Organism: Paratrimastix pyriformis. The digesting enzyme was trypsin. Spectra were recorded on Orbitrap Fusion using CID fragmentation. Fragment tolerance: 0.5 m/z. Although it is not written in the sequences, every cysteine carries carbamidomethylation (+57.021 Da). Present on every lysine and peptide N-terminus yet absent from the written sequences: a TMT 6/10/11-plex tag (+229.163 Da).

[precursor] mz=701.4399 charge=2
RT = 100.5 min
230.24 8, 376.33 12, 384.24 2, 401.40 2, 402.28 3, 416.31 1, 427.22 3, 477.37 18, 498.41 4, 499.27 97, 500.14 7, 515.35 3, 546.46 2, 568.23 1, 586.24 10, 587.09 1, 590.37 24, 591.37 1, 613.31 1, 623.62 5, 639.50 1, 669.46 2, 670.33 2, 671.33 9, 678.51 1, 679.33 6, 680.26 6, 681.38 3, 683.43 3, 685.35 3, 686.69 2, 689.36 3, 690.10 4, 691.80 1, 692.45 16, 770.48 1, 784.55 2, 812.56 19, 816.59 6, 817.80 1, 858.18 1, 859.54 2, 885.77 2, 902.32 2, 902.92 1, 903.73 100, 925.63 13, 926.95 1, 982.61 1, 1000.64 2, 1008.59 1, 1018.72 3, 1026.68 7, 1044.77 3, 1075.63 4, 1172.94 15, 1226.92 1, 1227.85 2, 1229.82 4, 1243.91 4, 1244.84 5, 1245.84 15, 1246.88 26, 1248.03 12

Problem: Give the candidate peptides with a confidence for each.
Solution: PGDSLILTK, 0.99

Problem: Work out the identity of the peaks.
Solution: 903.73 is y6; 499.27 is b3; 590.37 is y3; 812.56 is b6; 477.37 is y2; 692.45 is prec-18^2; 925.63 is b7; 376.33 is y1; 586.24 is b4; 1026.68 is b8; 500.14 is b3 13C; 816.59 is y5; 1075.63 is y8; 1018.72 is y7; 384.24 is b2; 885.77 is y6-18; 1000.64 is y7-18; 1008.59 is b8-18; 587.09 is b4 13C; 591.37 is y3 13C